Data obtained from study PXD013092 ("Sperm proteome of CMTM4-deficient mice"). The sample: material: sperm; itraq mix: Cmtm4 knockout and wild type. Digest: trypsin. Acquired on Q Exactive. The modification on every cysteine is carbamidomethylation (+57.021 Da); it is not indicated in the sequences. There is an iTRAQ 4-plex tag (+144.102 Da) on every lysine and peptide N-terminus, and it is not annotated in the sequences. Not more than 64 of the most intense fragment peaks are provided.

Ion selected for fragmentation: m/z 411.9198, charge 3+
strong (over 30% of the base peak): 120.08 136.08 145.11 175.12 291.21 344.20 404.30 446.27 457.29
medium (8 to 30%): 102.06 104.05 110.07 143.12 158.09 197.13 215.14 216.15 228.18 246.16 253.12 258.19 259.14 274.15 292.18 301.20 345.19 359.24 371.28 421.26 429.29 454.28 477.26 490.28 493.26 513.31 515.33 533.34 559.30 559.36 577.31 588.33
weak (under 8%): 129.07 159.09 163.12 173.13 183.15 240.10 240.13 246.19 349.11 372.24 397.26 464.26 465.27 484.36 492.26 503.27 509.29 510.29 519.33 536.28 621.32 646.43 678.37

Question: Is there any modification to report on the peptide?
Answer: None.

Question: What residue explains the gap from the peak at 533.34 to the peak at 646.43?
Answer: The distance between the peaks is 113.09, which fits the residue mass of leucine or isoleucine (L/I), 113.08.

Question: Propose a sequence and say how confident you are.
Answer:
1) AQIMLELK (high)

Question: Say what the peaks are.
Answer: y1 291.21 | b3 457.29 | b2 344.20 | y2 404.30 | intact tag 145.11 | y3-H2O 515.33 | a3 429.29 | b4 588.33 | imm M 104.05 | y3 533.34 | imm E 102.06 | b1 216.15 | y4 646.43

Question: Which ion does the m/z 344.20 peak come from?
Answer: Assignment for m/z 344.20: b2, i.e. the first 2 residues (AQ), charge 1+.

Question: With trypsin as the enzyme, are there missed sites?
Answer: No, none.

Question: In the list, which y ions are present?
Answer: y1, y2, y3 and y4.